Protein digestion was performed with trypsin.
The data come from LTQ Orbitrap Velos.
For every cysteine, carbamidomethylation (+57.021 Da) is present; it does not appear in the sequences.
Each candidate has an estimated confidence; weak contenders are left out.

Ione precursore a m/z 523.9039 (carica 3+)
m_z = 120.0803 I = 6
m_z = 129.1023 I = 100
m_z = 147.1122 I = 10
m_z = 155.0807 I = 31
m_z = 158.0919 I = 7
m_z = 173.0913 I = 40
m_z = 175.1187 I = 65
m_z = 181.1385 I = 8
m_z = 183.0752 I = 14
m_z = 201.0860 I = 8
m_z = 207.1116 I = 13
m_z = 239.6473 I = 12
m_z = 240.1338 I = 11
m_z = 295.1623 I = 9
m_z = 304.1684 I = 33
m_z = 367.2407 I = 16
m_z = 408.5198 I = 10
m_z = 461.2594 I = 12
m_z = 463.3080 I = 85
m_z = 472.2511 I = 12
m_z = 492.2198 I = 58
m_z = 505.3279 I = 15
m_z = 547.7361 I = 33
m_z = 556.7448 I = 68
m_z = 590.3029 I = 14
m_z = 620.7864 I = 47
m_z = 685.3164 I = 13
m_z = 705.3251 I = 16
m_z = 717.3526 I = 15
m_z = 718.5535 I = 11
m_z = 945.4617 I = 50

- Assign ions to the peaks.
  120.0803 imm. F
158.0919 y1-NH3
173.0913 a2
175.1187 y1
183.0752 b2-H2O
201.0860 b2
239.6473 y3 2+
295.1623 y4-H2O 2+
304.1684 y4 2+
461.2594 y3-NH3
492.2198 y7 2+
547.7361 y8-H2O 2+
556.7448 y8 2+
590.3029 y4-NH3
620.7864 y9 2+
685.3164 y10 2+
705.3251 y5-NH3

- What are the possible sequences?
  #1 EAEKETCDEFRR [99%]